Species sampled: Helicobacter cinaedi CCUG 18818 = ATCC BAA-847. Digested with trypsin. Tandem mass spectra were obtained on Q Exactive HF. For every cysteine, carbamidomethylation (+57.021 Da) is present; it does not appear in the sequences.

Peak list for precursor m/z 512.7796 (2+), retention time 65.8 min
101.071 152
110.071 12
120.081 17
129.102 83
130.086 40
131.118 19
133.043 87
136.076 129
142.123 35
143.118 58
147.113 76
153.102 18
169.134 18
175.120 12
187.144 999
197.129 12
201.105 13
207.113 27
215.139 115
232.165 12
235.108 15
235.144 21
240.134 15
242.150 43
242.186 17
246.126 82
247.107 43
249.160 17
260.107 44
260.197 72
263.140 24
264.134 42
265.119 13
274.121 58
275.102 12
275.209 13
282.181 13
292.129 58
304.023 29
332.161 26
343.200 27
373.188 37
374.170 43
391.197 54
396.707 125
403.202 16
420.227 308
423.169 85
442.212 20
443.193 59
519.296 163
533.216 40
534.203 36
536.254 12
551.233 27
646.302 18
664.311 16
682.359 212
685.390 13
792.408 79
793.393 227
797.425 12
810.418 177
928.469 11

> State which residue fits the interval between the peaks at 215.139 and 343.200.
A residue mass of 128.059, that of glutamine (Q), matches the observed gap of 128.061.

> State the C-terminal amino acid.
Lysine, K.

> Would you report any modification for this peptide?
No, none.

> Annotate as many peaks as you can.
[(101.071, "immonium Q"), (129.102, "y1-H2O"), (130.086, "y1-NH3"), (133.043, "immonium C(cam)"), (136.076, "immonium Y"), (147.113, "y1"), (187.144, "a2"), (197.129, "b2-H2O"), (215.139, "b2"), (235.144, "internal YV-CO"), (242.150, "internal LQ"), (242.186, "y2-H2O"), (246.126, "internal CL-CO"), (260.107, "internal VC"), (260.197, "y2"), (263.140, "internal YV"), (264.134, "internal QY-CO"), (274.121, "internal CL"), (292.129, "internal QY"), (343.200, "b3"), (373.188, "internal VCL"), (391.197, "internal QYV"), (403.202, "y3-NH3"), (420.227, "y3"), (423.169, "internal YVC"), (519.296, "y4"), (536.254, "internal YVCL"), (682.359, "y5"), (793.393, "y6-NH3"), (810.418, "y6")]

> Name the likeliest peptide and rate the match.
TLQYVCLK [99%]

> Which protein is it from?
Carbamoyl phosphate synthase large chain (carB, A0AAI8QGU9), residues 1042 to 1049.

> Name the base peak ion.
The ion a2 gives the peak at m/z 187.144; it corresponds to the first 2 residues (TL), charge 1+, minus CO.